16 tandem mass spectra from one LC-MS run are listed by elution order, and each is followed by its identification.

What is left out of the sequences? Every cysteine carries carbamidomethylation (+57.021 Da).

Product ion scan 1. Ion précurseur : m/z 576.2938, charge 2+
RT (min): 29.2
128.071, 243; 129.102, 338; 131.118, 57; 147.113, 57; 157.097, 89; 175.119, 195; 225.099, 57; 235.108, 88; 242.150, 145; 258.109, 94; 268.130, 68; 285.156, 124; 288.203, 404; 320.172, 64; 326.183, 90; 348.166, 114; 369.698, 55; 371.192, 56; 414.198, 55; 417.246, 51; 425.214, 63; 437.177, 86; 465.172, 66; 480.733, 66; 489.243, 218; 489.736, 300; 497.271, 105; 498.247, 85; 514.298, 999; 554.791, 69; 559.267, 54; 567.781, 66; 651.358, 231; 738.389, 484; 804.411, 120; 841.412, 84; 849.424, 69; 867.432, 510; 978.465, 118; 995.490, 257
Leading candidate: [Carbamyl]-IQESHPELR
Probability correct: 99%
Annotated peaks:
a1	129.102
b1	157.097
y1	175.119
internal SH	225.099
internal QE	258.109
b2-NH3	268.130
b2	285.156
y2	288.203
y5^2	326.183
y6^2	369.698
b3	414.198
y3	417.246
y7-H2O^2	425.214
b8^2	489.243
y8-NH3^2	489.736
y4-NH3	497.271
y8^2	498.247
y4	514.298
precursor-NH3^2	567.781
y5	651.358
y6	738.389
y7-H2O	849.424
y7	867.432
y8-NH3	978.465
y8	995.490

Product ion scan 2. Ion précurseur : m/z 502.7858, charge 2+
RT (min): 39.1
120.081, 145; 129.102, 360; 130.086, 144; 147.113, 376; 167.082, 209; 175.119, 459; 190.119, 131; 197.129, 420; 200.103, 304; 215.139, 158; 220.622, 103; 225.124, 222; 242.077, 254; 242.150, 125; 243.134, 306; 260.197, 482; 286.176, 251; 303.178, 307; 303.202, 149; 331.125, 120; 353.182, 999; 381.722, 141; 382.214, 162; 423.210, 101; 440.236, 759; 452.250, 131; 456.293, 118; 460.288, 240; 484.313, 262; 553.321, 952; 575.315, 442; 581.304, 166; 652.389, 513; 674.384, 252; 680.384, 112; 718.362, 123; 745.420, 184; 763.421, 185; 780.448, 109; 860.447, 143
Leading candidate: [Gln->pyro-Glu]-QLQVLHQR
Probability correct: 99%
Annotated peaks:
y1	175.119
a2	197.129
b2	225.124
internal LQ	242.150
y2	303.178
b3	353.182
y6-NH3^2	382.214
y3-NH3	423.210
y3	440.236
b4	452.250
y4	553.321
y5	652.389
y6-NH3	763.421
y6	780.448

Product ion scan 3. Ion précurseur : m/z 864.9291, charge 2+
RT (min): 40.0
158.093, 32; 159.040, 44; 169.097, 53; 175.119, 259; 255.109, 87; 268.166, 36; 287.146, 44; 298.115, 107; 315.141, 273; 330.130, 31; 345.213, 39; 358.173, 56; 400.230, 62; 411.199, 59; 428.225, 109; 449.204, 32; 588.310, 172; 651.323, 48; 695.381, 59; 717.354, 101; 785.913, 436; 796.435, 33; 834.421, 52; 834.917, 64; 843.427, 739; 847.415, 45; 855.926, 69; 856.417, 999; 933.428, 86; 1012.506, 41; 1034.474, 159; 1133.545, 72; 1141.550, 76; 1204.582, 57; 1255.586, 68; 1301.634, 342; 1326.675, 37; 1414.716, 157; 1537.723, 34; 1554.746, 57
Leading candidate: [Carbamyl]-DRLPAVTSEEGGVAER
Probability correct: 99%
Annotated peaks:
y1-NH3	158.093
b1	159.040
internal PA	169.097
y1	175.119
internal PAV	268.166
a2	287.146
b2-NH3	298.115
b2	315.141
y3-NH3	358.173
a3	400.230
b3-NH3	411.199
b3	428.225
y6	588.310
y13^2	651.323
b6	695.381
y7	717.354
y15^2	785.913
b7	796.435
precursor-H2O^2	855.926
precursor-NH3^2	856.417
y9	933.428
b9	1012.506
y10	1034.474
y11	1133.545
b10	1141.550
y12	1204.582
b12	1255.586
y13	1301.634
y14	1414.716
b15-NH3	1537.723
b15	1554.746

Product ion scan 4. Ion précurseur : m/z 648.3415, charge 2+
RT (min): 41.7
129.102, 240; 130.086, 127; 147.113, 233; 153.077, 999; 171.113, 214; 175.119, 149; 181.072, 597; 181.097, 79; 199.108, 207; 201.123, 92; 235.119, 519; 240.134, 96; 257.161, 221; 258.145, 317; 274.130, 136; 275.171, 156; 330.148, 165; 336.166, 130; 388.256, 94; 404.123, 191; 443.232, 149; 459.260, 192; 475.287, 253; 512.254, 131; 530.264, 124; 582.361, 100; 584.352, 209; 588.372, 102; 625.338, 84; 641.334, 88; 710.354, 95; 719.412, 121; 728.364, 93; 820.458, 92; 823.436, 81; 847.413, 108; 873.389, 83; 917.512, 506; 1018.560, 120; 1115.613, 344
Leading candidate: [Carbamyl]-HPTPTMLSIQK
Probability correct: 99%
Annotated peaks:
y1-H2O	129.102
y1-NH3	130.086
y1	147.113
a1	153.077
internal PT-CO	171.113
b1	181.072
internal PT-H2O	181.097
internal PT	199.108
internal LS	201.123
y2-H2O	257.161
y2-NH3	258.145
y2	275.171
internal PTM	330.148
y3	388.256
internal PTML	443.232
y8^2	459.260
y4	475.287
internal PTMLS	530.264
y5	588.372
internal PTPTML	641.334
y6	719.412
y7	820.458
y8	917.512
y9	1018.560
y10	1115.613

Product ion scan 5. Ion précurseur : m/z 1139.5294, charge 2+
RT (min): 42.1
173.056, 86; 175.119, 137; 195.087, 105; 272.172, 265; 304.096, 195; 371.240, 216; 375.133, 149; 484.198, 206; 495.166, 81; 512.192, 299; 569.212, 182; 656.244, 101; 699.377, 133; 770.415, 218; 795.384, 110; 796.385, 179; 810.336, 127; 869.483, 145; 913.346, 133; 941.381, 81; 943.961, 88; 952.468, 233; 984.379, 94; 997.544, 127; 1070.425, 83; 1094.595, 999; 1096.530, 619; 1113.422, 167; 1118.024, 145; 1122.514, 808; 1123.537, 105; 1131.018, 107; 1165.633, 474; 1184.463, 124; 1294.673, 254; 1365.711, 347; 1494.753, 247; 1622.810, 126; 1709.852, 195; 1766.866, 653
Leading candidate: [Carbamyl]-EMAHGSQEAEAPGAVAGAAEVPR
Probability correct: 99%
Annotated peaks:
b1	173.056
y1	175.119
internal HG	195.087
y2	272.172
b2	304.096
y3	371.240
b3	375.133
a4	484.198
b4	512.192
b5	569.212
b6	656.244
y7	699.377
y8	770.415
b17-NH3^2	810.336
y9	869.483
b8	913.346
y20-NH3^2	943.961
y20^2	952.468
b9	984.379
y11	997.544
y12	1094.595
b10	1113.422
precursor-NH3^2	1131.018
y13	1165.633
b11	1184.463
y14	1294.673
y15	1365.711
y16	1494.753
y17	1622.810
y18	1709.852
y19	1766.866

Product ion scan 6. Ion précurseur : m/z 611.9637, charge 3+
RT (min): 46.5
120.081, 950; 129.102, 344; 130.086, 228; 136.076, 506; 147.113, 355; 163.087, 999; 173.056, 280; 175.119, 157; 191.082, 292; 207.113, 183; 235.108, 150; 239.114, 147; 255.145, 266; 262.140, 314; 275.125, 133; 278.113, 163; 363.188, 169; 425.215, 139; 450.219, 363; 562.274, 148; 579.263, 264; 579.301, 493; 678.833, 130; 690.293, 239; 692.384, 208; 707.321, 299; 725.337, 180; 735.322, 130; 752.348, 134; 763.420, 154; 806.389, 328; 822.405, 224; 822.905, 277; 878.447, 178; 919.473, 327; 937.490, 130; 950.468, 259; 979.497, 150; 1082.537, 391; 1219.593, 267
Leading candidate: [Carbamyl]-FSVTHHYLVQESTDK
Probability correct: 99%
Annotated peaks:
Imm-F	120.081
y1-H2O	129.102
y1-NH3	130.086
Imm-Y	136.076
y1	147.113
a1	163.087
b1	191.082
internal TH	239.114
y2	262.140
internal HH	275.125
b2	278.113
y3	363.188
internal SVTH	425.215
y4	450.219
y5	579.263
y11^2	678.833
y6-NH3	690.293
y6	707.321
b6	752.348
y7	806.389
y14^2	822.405
y14^2 iso1	822.905
y8	919.473
y9	1082.537
y10	1219.593

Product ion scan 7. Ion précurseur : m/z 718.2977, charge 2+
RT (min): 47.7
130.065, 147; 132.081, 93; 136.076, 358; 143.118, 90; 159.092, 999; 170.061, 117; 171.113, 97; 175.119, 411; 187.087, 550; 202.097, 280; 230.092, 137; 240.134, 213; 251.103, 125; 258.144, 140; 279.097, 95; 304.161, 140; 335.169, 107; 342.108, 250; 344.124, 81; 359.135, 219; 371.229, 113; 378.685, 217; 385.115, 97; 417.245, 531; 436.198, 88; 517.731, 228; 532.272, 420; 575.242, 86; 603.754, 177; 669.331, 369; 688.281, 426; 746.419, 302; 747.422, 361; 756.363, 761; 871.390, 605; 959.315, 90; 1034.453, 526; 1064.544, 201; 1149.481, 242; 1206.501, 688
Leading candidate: [Carbamyl]-WGDYDSHDIER
Probability correct: 99%
Annotated peaks:
Imm-Y	136.076
Imm-W	159.092
y1	175.119
a1	202.097
b1	230.092
internal DY-CO	251.103
internal DY	279.097
y2	304.161
y5^2	335.169
y6^2	378.685
y3	417.245
y7^2	436.198
y8^2	517.731
y4	532.272
y9^2	575.242
y10^2	603.754
y5	669.331
y6	756.363
y7	871.390
y8	1034.453
y9	1149.481
y10	1206.501

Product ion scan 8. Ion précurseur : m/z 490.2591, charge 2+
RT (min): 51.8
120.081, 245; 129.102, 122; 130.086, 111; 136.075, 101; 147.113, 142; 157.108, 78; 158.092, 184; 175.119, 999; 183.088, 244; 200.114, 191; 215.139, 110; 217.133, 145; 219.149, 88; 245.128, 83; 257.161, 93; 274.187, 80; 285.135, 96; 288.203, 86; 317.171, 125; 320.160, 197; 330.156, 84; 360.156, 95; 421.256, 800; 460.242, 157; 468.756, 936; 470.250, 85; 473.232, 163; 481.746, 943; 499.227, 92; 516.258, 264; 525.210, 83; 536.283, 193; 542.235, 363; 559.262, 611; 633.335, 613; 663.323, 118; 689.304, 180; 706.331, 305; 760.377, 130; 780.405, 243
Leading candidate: [Carbamyl]-RFPDFVR
Probability correct: 99%
Annotated peaks:
Imm-F	120.081
y1-H2O	157.108
y1-NH3	158.092
y1	175.119
b1	200.114
internal FP-CO	217.133
internal FP	245.128
y2-NH3	257.161
y2	274.187
y5^2	317.171
b2-NH3	330.156
internal FPD	360.156
y3	421.256
precursor-NH3^2	481.746
y4	536.283
b4-NH3	542.235
b4	559.262
y5	633.335
b5-NH3	689.304
b5	706.331
y6	780.405

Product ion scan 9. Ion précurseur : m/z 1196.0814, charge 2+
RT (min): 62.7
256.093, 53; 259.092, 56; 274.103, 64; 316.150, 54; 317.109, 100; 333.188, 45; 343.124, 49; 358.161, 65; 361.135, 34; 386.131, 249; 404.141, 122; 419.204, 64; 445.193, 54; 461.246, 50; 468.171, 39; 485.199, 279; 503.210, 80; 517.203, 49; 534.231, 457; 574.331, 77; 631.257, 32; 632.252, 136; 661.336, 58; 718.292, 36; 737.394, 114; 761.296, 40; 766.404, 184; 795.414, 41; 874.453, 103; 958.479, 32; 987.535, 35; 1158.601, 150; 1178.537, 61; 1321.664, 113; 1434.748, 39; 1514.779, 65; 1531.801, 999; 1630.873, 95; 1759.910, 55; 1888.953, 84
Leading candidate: [Carbamyl]-SGESVEEVPLYGNLHYLQTGR
Probability correct: 99%
Annotated peaks:
internal GES-H2O	256.093
internal EE	259.092
internal GES	274.103
internal ESV	316.150
b3	317.109
y3	333.188
internal VEE	358.161
b4-H2O	386.131
b4	404.141
internal ESVE	445.193
y4	461.246
b5-H2O	485.199
b5	503.210
y5	574.331
b6	632.252
y11^2	661.336
y6	737.394
b7	761.296
y13^2	766.404
y7	874.453
y8	987.535
y10	1158.601
y11	1321.664
y12	1434.748
y13-NH3	1514.779
y13	1531.801
y14	1630.873
y15	1759.910
y16	1888.953

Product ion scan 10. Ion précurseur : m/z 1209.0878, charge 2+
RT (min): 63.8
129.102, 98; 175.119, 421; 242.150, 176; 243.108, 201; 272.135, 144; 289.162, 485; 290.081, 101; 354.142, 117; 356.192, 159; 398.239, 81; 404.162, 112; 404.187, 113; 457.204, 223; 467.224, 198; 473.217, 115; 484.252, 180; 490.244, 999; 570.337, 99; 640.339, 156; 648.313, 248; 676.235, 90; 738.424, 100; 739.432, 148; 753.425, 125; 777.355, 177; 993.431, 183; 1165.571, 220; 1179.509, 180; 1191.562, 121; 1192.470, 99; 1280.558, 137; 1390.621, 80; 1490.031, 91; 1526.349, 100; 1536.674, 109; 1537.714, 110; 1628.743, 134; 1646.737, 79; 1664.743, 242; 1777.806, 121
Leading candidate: [Carbamyl]-LLQNQIQQQTWTDEGTPSMR
Probability correct: 90%
Annotated peaks:
a1	129.102
y1	175.119
internal LQ	242.150
internal QN	243.108
internal LQN	356.192
b3	398.239
y4-NH3	473.217
internal LQNQ	484.252
y4	490.244
b5	640.339
y6	648.313
b6	753.425
y7	777.355
y9	993.431
y10	1179.509
y11	1280.558
y13	1536.674
y14	1664.743
y15	1777.806

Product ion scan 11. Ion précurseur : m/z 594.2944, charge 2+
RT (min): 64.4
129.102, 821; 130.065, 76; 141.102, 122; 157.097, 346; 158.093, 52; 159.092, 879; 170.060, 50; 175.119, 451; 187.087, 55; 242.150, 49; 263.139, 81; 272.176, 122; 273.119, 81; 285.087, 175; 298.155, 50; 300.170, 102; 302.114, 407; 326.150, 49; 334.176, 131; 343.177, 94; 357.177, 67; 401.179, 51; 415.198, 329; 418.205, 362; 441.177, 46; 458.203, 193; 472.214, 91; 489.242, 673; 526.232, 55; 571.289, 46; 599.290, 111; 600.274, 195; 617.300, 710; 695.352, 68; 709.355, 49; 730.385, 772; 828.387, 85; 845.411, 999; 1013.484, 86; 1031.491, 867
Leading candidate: [Carbamyl]-IWDLQAGADR
Probability correct: 99%
Annotated peaks:
a1	129.102
b1	157.097
y1-NH3	158.093
Imm-W	159.092
y1	175.119
internal LQ	242.150
y2-NH3	273.119
internal WD	302.114
b2	343.177
internal DLQ	357.177
y4-NH3	401.179
internal WDL	415.198
y4	418.205
b3	458.203
y5-NH3	472.214
y5	489.242
b4	571.289
y6-H2O	599.290
y6-NH3	600.274
y6	617.300
y7	730.385
y8-NH3	828.387
y8	845.411
y9	1031.491

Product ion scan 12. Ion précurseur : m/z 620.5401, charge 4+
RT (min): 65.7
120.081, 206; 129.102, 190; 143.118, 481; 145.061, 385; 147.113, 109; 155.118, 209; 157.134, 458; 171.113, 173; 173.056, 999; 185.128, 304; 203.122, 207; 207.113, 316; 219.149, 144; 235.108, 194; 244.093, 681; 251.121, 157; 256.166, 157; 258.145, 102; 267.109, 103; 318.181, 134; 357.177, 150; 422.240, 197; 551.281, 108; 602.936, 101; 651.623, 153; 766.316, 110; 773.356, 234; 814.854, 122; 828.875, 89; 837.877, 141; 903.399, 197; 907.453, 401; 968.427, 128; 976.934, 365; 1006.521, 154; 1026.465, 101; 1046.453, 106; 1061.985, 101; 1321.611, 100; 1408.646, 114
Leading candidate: [Carbamyl]-EAIAVFMEHSFKDENHEFQK
Probability correct: 99%
Annotated peaks:
Imm-F	120.081
y1-H2O	129.102
internal AV-CO	143.118
a1	145.061
y1	147.113
internal AI-CO	157.134
internal AV	171.113
b1	173.056
internal AI	185.128
internal SF-CO	207.113
internal SF	235.108
b2	244.093
internal AIA	256.166
y2-NH3	258.145
internal EH	267.109
internal AVF	318.181
b3	357.177
y3	422.240
y4	551.281
y15^3	651.623
y12^2	773.356
y13-H2O^2	828.875
y13^2	837.877
y14^2	903.399
y15-NH3^2	968.427
y15^2	976.934
y16^2	1026.465
y8	1046.453
y17^2	1061.985
y10	1321.611
y11	1408.646

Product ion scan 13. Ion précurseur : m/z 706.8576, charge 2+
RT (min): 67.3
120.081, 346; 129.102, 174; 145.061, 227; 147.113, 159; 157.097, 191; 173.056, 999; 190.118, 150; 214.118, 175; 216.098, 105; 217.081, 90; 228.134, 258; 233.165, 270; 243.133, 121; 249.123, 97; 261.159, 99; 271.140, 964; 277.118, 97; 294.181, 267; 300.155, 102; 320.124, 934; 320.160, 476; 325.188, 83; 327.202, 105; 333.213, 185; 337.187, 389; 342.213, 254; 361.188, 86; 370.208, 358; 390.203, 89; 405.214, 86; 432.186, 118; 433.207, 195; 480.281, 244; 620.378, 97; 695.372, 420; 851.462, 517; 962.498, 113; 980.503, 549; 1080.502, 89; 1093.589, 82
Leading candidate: [Carbamyl]-EFIEGVSQFSVK
Probability correct: 99%
Annotated peaks:
Imm-F	120.081
y1-H2O	129.102
a1	145.061
y1	147.113
internal GV	157.097
b1	173.056
internal SQ	216.098
internal FI-CO	233.165
internal IE	243.133
internal FI	261.159
internal IEG	300.155
b2	320.124
y3	333.213
internal FIE	390.203
a3	405.214
b3	433.207
y4	480.281
y6	695.372
y8	851.462
y9-H2O	962.498
y9	980.503
b9	1080.502
y10	1093.589

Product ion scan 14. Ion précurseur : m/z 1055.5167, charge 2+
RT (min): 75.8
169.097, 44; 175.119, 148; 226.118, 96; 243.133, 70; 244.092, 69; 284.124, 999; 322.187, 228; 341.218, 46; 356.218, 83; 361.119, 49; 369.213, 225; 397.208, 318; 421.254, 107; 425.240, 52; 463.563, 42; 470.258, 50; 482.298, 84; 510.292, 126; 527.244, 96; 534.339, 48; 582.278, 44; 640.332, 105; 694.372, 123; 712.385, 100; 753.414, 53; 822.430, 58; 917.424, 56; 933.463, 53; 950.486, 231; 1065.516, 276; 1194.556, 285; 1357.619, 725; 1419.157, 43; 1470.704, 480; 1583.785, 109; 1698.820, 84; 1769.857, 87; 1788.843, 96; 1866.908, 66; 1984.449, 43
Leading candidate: [Carbamyl]-SLPADILYEDQQCLVFR
Probability correct: 99%
Annotated peaks:
internal PA	169.097
y1	175.119
b2-H2O	226.118
internal DQ	244.092
internal PAD	284.124
y2	322.187
internal LPAD	397.208
y3	421.254
internal PADIL	510.292
b5	527.244
y4	534.339
b6	640.332
y5	694.372
b7	753.414
y6	822.430
y7-NH3	933.463
y7	950.486
y8	1065.516
y9	1194.556
y10	1357.619
y11	1470.704
y12	1583.785
y13	1698.820
y14	1769.857
b15	1788.843
y15	1866.908

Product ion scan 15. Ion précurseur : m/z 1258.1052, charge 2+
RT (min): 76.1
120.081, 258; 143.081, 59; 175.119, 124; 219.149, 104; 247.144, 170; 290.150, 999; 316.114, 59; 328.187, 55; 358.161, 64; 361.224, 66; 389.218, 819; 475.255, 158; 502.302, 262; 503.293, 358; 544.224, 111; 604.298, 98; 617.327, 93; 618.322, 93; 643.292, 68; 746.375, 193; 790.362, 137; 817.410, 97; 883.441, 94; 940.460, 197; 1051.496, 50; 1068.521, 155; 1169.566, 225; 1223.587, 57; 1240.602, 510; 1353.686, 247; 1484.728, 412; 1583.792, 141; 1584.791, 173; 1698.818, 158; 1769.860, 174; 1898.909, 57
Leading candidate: [Carbamyl]-VFVLDEADVMIATQGHQDQSIR
Probability correct: 90%
Annotated peaks:
Imm-F	120.081
b1	143.081
y1	175.119
internal FV-CO	219.149
internal FV	247.144
b2	290.150
internal DEA	316.114
internal VLD	328.187
internal LDE	358.161
a3	361.224
b3	389.218
internal FVLD	475.255
b4	502.302
y4	503.293
b5	617.327
y5	618.322
b6	746.375
b7	817.410
y7	883.441
y8	940.460
y9-NH3	1051.496
y9	1068.521
y10	1169.566
y11-NH3	1223.587
y11	1240.602
y12	1353.686
y13	1484.728
y14	1583.792
y14 iso1	1584.791
y15	1698.818
b16	1769.860
y17	1898.909

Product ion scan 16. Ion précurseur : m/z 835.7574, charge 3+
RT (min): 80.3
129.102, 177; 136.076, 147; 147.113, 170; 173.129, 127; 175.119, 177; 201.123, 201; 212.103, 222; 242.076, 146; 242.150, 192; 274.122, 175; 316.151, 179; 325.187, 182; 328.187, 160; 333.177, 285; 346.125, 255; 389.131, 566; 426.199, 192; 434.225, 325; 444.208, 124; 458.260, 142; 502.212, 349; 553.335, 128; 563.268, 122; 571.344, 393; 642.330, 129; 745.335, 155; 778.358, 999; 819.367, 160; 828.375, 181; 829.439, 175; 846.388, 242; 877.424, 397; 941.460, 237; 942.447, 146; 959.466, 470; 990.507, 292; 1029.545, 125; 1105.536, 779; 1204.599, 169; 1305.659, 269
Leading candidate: [Carbamyl]-SEEIKDTILQTVDLVSQETGEK
Probability correct: 99%
Annotated peaks:
y1-H2O	129.102
y1	147.113
internal TV-CO	173.129
internal TV	201.123
b2-H2O	242.076
internal LQ	242.150
y3-NH3	316.151
internal VDL	328.187
y3	333.177
b3	389.131
y4	434.225
internal QTVD	444.208
internal IKDT	458.260
b4	502.212
y5	563.268
b11-H2O^2	642.330
b6	745.335
y7	778.358
b7-H2O	828.375
b7	846.388
y8	877.424
b8-H2O	941.460
b8-NH3	942.447
b8	959.466
y9	990.507
y10	1105.536
y11	1204.599
y12	1305.659

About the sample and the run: The sample analysed here came from Homo sapiens. The sample: clinical group: histologically normal; time: adult; material: CD4+ T cells; extract: basic reversed-phase peptide fractionation; method: basic reversed-phase fractionation, LTQ Orbitrap Elite; fraction: 11. The peptides result from digestion with trypsin. Precursor fragmentation: HCD.